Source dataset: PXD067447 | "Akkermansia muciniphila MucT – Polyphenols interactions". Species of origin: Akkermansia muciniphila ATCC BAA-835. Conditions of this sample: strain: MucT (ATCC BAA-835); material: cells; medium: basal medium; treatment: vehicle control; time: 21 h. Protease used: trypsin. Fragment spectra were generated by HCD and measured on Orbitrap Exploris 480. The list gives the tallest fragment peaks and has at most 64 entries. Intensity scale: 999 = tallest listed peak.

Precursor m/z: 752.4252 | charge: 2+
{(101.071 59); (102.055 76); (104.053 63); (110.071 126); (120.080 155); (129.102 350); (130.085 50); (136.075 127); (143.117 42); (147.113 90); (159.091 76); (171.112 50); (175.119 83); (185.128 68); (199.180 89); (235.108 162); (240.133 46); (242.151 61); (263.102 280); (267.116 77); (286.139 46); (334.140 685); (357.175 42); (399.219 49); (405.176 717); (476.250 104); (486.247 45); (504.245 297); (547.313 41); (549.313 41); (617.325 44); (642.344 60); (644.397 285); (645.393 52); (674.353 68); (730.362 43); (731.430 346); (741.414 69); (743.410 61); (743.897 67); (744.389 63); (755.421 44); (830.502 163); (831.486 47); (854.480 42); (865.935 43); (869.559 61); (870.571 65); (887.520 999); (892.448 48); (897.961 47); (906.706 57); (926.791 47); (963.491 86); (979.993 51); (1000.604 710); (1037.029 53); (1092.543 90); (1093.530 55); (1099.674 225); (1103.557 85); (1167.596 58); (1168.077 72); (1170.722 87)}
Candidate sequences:
#1 DFAAVLGVSPSTLVK: 99%
Mods: none
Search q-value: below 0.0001
From protein: Transcriptional regulator, XRE family (Amuc_1361, B2UKR2)
Observed mass: 1502.836 Da
Order not shown by the fragments: D1-F2, P10-V14
Ions assigned: 120.080 imm F; 129.102 y1-H2O; 130.085 y1-NH3; 143.117 internal AV-CO; 147.113 y1; 171.112 internal AV; 235.108 a2; 242.151 internal AAV; 263.102 b2; 286.139 internal PST; 334.140 b3; 405.176 b4; 476.250 a5; 504.245 b5; 617.325 b6; 644.397 y6; 674.353 b7; 731.430 y7; 830.502 y8; 887.520 y9; 1000.604 y10; 1099.674 y11